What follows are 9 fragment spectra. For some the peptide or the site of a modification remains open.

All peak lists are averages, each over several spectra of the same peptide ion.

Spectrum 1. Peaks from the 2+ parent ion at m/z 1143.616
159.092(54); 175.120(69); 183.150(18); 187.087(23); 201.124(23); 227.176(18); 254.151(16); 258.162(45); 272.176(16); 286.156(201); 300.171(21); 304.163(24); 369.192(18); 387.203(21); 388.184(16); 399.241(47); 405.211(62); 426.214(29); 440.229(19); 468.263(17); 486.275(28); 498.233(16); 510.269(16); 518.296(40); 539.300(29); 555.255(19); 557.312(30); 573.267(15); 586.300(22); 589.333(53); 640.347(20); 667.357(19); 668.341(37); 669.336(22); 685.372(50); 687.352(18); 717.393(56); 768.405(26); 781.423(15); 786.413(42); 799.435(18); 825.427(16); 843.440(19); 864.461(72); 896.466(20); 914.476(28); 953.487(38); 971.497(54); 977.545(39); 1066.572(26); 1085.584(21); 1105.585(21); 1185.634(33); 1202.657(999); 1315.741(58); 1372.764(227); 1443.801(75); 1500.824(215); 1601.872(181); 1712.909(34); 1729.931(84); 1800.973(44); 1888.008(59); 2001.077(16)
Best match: VWLSAQTGAGIPQLFQALTER
How sure: almost certain, 99%
Backbone bonds with an ion: 18 of 20
Order taken from the database: V1-W2, P12-Q13
Fragment matches:
y1	175.120
y2	304.163
y3	405.211
y4	518.296
y5	589.333
y6	717.393
y7	864.461
y8	977.545
y10	1202.657
y11	1315.741
y12	1372.764
y13	1443.801
y14	1500.824
y15	1601.872
y16	1729.931
y17	1800.973
y18	1888.008
y19	2001.077
b2	286.156
b3	399.241
b4	486.275
b5	557.312
b6	685.372
b7	786.413
b8	843.440
b9	914.476
b10	971.497
y3-H2O	387.203
y3-NH3	388.184
y10-NH3	1185.634
y16-NH3	1712.909
b4-H2O	468.263
b5-H2O	539.300
b6-H2O	667.357
b6-NH3	668.341
b7-H2O	768.405
b8-H2O	825.427
b9-H2O	896.466
b10-H2O	953.487
b11-H2O	1066.572
a2	258.162
LS internal	201.124
WL-CO internal	272.176
WL internal	300.171
imm(W)	159.092
b6-NH3 isotope	669.336

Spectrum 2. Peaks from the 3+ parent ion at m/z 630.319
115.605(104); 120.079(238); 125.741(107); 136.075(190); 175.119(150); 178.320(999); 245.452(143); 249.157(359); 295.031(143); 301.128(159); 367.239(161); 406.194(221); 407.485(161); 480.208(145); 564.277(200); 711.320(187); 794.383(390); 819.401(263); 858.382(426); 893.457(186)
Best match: YIEIWNIVFM(+15.99)QFNR
How sure: highly likely, 90%
Backbone bonds with an ion: 6 of 13
Order taken from the database: Y1-E3, I4-N6, I7-V8, Q11-N13
Fragment matches:
y1	175.119
y4	564.277
y5	711.320
y6	858.382
b3	406.194
b6	819.401
y6-CH4SO	794.383
y7-CH4SO	893.457
a2	249.157
WN internal	301.128
imm(F)	120.079
imm(Y)	136.075

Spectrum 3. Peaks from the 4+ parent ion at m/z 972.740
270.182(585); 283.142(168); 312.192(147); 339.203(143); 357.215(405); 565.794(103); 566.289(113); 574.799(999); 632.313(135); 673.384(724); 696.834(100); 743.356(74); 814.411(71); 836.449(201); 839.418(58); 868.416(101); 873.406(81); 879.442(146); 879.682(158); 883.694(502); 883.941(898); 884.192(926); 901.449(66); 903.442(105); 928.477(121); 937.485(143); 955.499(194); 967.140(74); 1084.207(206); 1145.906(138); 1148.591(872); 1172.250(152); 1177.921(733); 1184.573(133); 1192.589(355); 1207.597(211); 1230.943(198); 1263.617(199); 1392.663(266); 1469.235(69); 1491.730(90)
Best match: VVASPGQGQQFEIQASKVEVAGWVEDPNTYPMAAKR
How sure: highly likely, 90%
Backbone bonds with an ion: 9 of 35
Order taken from the database: V1-A3, P5-V20, A21-W23, P27-T29, P31-R36
Fragment matches:
y6	673.384
y7	836.449
y10	1148.591
y10^2	574.799
y11	1263.617
y11^2	632.313
y12	1392.663
y12^2	696.834
y13	1491.730
y16^2	903.442
y32^3	1177.921
b3	270.182
b4	357.215
y10-H2O^2	565.794
y10-NH3^2	566.289
b4-H2O	339.203
PGQ internal	283.142

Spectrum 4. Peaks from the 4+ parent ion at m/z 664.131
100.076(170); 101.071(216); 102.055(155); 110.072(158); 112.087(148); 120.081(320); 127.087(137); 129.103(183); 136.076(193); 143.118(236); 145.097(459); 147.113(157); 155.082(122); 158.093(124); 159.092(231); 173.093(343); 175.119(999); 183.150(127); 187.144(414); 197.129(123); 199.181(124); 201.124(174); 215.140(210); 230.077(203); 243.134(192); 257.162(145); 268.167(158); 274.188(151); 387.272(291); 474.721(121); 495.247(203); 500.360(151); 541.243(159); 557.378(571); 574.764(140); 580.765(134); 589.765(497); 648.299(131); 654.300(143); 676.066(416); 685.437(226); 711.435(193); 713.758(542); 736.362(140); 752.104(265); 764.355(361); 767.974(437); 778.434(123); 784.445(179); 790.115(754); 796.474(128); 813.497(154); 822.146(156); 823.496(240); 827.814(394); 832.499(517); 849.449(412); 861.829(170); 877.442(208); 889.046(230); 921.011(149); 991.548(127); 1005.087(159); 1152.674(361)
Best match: ATINDIGGILELIRPLEQQGILVR + a sodium ion in place of a proton (+21.982 Da) (site open)
How sure: almost certain, 99%
Fragment matches:
y1	175.119
y2	274.188
y3	387.272
y4	500.360
y5	557.378
y6	685.437
y7	813.497
y10	1152.674
y12^2	711.435
y13^2	767.974
y18^3	676.066
y19^3	713.758
y20^3	752.104
y21^3	790.115
y22^3	827.814
b2	173.093
b17^2	921.011
y1-NH3	158.093
y2-NH3	257.162
y7-NH3	796.474
y18-NH3^2	1005.087
b2-H2O	155.082
b3-H2O	268.167
a2	145.097
TI-CO internal	187.144
TI-H2O internal	197.129
TI internal	215.140
ND internal	230.077
LE internal	243.134
imm(Q)	101.071
imm(E)	102.055
imm(R-NH3)	112.087

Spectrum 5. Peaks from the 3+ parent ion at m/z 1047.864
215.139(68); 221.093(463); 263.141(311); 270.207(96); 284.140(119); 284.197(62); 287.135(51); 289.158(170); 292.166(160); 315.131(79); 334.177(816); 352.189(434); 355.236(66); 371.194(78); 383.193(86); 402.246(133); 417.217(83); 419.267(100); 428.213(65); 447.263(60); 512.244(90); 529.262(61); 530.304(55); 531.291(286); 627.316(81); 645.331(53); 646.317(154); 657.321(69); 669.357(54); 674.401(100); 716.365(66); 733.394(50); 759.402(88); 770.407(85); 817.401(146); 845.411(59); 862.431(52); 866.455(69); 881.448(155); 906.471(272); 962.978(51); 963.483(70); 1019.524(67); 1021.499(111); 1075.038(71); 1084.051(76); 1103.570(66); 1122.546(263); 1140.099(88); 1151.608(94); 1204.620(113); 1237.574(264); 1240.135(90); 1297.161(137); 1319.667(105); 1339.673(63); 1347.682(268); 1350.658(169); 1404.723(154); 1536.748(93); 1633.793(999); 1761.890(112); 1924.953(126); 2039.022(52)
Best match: YGLLTN(+0.98)AELQIYKPWLDTDFIDELGGR
How sure: highly likely, 95%
Backbone bonds with an ion: 20 of 26
Order taken from the database: Y1-G2, T5-N6, L9-Q10, L24-R27
Fragment matches:
y4	402.246
y5	531.291
y6	646.317
y7	759.402
y8	906.471
y9	1021.499
y10	1122.546
y11	1237.574
y12	1350.658
y13	1536.748
y14	1633.793
y14^2	817.401
y15	1761.890
y15^2	881.448
y16	1924.953
y16^2	962.978
y17^2	1019.524
y19^2	1140.099
y20^2	1204.620
y21^2	1240.135
y24^2	1404.723
b2	221.093
b3	334.177
b4	447.263
y18-NH3^2	1075.038
b5-H2O	530.304
b6-H2O	645.331
b7-H2O	716.365
b8-H2O	845.411
b22-H2O^2	1297.161
a4	419.267
LT internal	215.139
PW internal	284.140
GLL internal	284.197
YK internal	292.166
LQI internal	355.236
ELQ internal	371.194
y16^2 isotope	963.483

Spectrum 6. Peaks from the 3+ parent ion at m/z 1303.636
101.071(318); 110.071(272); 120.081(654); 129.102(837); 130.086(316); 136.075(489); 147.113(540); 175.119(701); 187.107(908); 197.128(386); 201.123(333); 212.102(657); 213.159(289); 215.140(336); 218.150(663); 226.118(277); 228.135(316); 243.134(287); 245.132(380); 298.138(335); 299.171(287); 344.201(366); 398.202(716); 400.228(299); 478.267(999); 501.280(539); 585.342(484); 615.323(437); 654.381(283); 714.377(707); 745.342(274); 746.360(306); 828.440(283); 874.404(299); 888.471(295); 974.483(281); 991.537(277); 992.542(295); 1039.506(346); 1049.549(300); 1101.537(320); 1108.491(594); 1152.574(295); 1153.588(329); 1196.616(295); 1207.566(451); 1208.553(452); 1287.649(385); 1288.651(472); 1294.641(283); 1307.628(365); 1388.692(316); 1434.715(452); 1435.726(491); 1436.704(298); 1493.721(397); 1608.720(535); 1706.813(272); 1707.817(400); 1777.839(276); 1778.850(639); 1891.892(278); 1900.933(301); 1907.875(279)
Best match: YVGLN(+0.98)GAIVGMTTFGESAPAEQLFEEFGFTVDNVVAK
How sure: about even, 60%
Competing matches: none of these [about even, 40%]
Fragment matches:
y1	147.113
y2	218.150
y9	992.542
y10	1049.549
y11	1196.616
b9	888.471
y1-H2O	129.102
y1-NH3	130.086
y2-NH3	201.123
y8-NH3	828.440
y12-H2O	1307.628
y13-H2O	1436.704
y30-NH3^2	1608.720
b2-H2O	245.132
PAE internal	298.138
imm(Q)	101.071
imm(F)	120.081
imm(Y)	136.075

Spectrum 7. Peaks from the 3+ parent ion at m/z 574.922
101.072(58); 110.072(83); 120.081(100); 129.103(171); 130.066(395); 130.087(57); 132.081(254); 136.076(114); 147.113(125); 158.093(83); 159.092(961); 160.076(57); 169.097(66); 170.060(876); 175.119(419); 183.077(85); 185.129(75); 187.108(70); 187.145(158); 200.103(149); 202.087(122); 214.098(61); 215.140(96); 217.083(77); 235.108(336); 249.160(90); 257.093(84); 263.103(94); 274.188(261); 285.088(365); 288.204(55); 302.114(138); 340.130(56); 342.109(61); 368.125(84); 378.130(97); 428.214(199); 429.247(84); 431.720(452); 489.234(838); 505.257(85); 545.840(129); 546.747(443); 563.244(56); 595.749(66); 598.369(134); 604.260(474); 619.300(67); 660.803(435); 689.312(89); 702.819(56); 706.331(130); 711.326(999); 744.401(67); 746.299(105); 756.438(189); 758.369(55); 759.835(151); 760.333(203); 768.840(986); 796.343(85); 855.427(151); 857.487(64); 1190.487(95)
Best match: WDTLDDDRSNGC(+57.02)IR
How sure: almost certain, 99%
Backbone bonds with an ion: 12 of 13
Order taken from the database: G11-C12
Fragment matches:
y1	175.119
y2	288.204
y4	505.257
y5	619.300
y6	706.331
y7^2	431.720
y8^2	489.234
y9^2	546.747
y10^2	604.260
y11^2	660.803
y12^2	711.326
y13^2	768.840
b2	302.114
b6	746.299
y1-NH3	158.093
y10-NH3	1190.487
y10-NH3^2	595.749
y12-NH3^2	702.819
y13-H2O^2	759.835
y13-NH3^2	760.333
TL-CO internal	187.145
SN internal	202.087
TL internal	215.140
DT internal	217.083
imm(W)	159.092

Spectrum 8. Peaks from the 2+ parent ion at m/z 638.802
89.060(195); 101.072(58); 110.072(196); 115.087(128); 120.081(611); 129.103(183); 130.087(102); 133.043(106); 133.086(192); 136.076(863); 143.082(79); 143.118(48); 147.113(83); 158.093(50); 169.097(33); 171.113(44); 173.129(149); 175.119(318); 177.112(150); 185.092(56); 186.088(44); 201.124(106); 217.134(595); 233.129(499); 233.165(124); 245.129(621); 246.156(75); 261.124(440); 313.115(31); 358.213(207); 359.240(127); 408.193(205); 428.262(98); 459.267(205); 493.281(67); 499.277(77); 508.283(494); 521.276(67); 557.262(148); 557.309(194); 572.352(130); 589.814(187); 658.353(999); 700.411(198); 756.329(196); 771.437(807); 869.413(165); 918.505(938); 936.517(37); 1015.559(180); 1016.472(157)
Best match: YPFLTES(+79.97)LAR
How sure: almost certain, 98%
Backbone bonds with an ion: 6 of 9
Order taken from the database: Y1-P2, T5-S7
Fragment matches:
y1	175.119
y2	246.156
y3	359.240
y6	756.329
y7	869.413
b2	261.124
b3	408.193
b4	521.276
y1-NH3	158.093
y4-H3PO4	428.262
y5-H3PO4	557.309
y6-H3PO4	658.353
y7-H3PO4	771.437
y8-H3PO4	918.505
y9-H3PO4	1015.559
y9-H3PO4^2	508.283
a2	233.129
a4	493.281
prec-H3PO4^2	589.814
PF-CO internal	217.134
PF internal	245.129
PFL internal	358.213
PFLT internal	459.267
imm(F)	120.081
imm(Y)	136.076

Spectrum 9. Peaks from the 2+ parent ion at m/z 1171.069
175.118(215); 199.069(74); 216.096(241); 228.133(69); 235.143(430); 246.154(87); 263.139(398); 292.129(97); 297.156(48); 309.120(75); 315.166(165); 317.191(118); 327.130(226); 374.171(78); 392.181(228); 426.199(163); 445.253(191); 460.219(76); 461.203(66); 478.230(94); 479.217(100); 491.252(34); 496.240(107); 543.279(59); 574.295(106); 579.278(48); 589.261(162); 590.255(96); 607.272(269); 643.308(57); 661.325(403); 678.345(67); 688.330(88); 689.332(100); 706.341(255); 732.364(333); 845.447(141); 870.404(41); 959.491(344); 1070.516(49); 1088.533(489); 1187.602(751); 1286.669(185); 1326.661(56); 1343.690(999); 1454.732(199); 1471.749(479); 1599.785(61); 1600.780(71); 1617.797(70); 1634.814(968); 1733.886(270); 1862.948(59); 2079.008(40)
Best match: YVESQ(+0.98)VYQGVVENLASEQAAR
How sure: highly likely, 95%
Backbone bonds with an ion: 19 of 20
Order taken from the database: Y1-V2
Fragment matches:
y1	175.118
y2	246.154
y3	317.191
y4	445.253
y5	574.295
y6	661.325
y7	732.364
y8	845.447
y9	959.491
y10	1088.533
y11	1187.602
y12	1286.669
y13	1343.690
y14	1471.749
y15	1634.814
y16	1733.886
y19	2079.008
b2	263.139
b3	392.181
b4	479.217
y6-H2O	643.308
y10-H2O	1070.516
y13-NH3	1326.661
y14-NH3	1454.732
y15-NH3	1617.797
b3-H2O	374.171
b4-H2O	461.203
a2	235.143
NL internal	228.133
YQ internal	292.129

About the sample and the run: The origin of the sample is Escherichia coli. Fragmentation by HCD.